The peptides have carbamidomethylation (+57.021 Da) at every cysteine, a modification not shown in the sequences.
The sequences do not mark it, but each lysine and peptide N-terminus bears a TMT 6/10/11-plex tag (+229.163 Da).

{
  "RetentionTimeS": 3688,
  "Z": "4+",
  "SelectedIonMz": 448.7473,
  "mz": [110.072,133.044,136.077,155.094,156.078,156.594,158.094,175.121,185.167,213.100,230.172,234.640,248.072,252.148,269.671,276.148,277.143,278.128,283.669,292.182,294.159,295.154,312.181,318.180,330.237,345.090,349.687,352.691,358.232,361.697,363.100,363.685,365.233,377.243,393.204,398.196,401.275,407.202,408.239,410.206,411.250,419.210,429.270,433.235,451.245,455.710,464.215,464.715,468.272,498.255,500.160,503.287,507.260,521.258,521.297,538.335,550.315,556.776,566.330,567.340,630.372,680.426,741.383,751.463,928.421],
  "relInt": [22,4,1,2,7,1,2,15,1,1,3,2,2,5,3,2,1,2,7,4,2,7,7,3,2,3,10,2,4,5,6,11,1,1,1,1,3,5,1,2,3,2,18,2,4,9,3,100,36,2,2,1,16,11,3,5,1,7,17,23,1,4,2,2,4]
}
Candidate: GAAHCSDIAIVGVHR
Confidence in the match: high
Modified residues: only the fixed ones | Calculated mass: 1790.9413 Da | Precursor error: +10.5 ppm | Matched intensity: 80% | Bonds covered: 13 of 14 | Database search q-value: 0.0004 | Protein's organism: Desulfitobacterium hafniense | Neutral mass: 1790.960 Da | Specificity: one end was not made by the enzyme | Order not fixed by the main ion series: G1-A2
Identified fragments: immonium H = 110.072 | immonium C(cam) = 133.044 | y2^2 = 156.594 | y1-NH3 = 158.094 | y1 = 175.121 | tag ion = 230.172 | y4^2 = 234.640 | int CS = 248.072 | b4^2 = 283.669 | int GVH = 294.159 | y2-NH3 = 295.154 | y2 = 312.181 | a2 = 330.237 | int CSD-H2O = 345.090 | b2 = 358.232 | int CSD = 363.100 | b5^2 = 363.685 | b6-H2O^2 = 398.196 | a3 = 401.275 | b6^2 = 407.202 | y3 = 411.250 | b3 = 429.270 | y4-NH3 = 451.245 | b7-H2O^2 = 455.710 | b7^2 = 464.715 | y4 = 468.272 | int HCSD = 500.160 | b8^2 = 521.258 | a4 = 538.335 | y5-NH3 = 550.315 | b9^2 = 556.776 | b4 = 566.330 | y5 = 567.340 | y6 = 680.426 | y7 = 751.463 | b7 = 928.421

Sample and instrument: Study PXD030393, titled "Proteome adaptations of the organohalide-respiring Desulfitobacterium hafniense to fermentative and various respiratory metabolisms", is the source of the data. In terms of species, the sample is from Desulfitobacterium hafniense DCB-2. Recorded for this sample: strain: DCB-2; material: cells; extract: OFF-Gel peptide fraction; fraction: 10. Protease for the digest: trypsin. Fragment spectra were generated by HCD and measured on Orbitrap Fusion Lumos.